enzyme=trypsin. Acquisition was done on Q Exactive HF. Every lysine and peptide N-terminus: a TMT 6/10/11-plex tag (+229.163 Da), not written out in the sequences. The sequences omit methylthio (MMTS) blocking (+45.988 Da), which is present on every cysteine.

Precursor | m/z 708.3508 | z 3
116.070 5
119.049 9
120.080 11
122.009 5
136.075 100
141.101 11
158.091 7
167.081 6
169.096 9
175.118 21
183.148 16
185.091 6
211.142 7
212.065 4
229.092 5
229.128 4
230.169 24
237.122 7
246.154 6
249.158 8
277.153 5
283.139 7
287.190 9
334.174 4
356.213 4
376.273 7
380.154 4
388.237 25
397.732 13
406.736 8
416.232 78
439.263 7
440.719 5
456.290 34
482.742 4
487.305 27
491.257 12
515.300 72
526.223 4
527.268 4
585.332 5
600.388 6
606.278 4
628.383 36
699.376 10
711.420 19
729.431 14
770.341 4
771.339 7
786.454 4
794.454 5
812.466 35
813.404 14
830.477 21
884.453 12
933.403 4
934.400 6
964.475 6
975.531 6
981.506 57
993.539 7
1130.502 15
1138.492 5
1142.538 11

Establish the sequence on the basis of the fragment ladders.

A precursor at m/z 708.3508 with charge 3+ means a neutral mass of 2122.031 Da.

y series read C-terminus first; origin at water plus a proton (19.018):
y1 175.118: +156.100 = R
y2 246.154: +71.036 = A
y4 456.290: +210.136 = a gap that may be L/I + P (this step gives no order)
y5 585.332: +129.042 = E
y6 699.376: +114.044 = N
y8 884.453: +185.077 = a gap that may be A + N, or G + Q (this step gives no order)
y9 981.506: +97.053 = P
y10 1130.502: +148.996 = C(+45.99)
MH+ - last y ion: 992.54 = residues not identified by this step

b series, N-terminal residue first, counted from a proton (1.007):
b1 287.190: +286.183 = G with the terminal +229.16
b2 416.232: +129.042 = E
b3 515.300: +99.068 = V
b4 628.383: +113.083 = L/I
b5 729.431: +101.048 = T
b6 830.477: +101.046 = T
b7 993.539: +163.062 = Y
b8 1142.538: +148.999 = C(+45.99)

Result: GEVLTTYCP(185.077 Da)NE(210.136 Da)AR, incomplete where a mass is shown. Read L as L or I.

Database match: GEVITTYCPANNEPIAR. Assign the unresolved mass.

- AN: calculated 185.080, observed 185.077
- PI: calculated 210.137, observed 210.136
Peptide mass: 2122.039 Da (calculated).

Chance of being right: 0.99
Annotated peaks: 175.118 (y1), 246.154 (y2), 456.290 (y4), 585.332 (y5), 699.376 (y6), 884.453 (y8), 981.506 (y9), 491.257 (y9^2), 1130.502 (y10), 287.190 (b1), 416.232 (b2), 515.300 (b3), 628.383 (b4), 729.431 (b5), 830.477 (b6), 993.539 (b7), 1142.538 (b8), 158.091 (y1-17), 229.128 (y2-17), 439.263 (y4-17), 964.475 (y9-17), 482.742 (y9-17^2), 711.420 (b5-18), 812.466 (b6-18), 975.531 (b7-18), 388.237 (a2), 487.305 (a3), 600.388 (a4), 141.101 (int. PA-28), 169.096 (int. PA), 183.148 (int. PI-28), 211.142 (int. PI), 229.092 (int. NN), 283.139 (int. PAN), 526.223 (int. PANNE), 136.075 (Imm-Y), 230.169 (cleaved tag)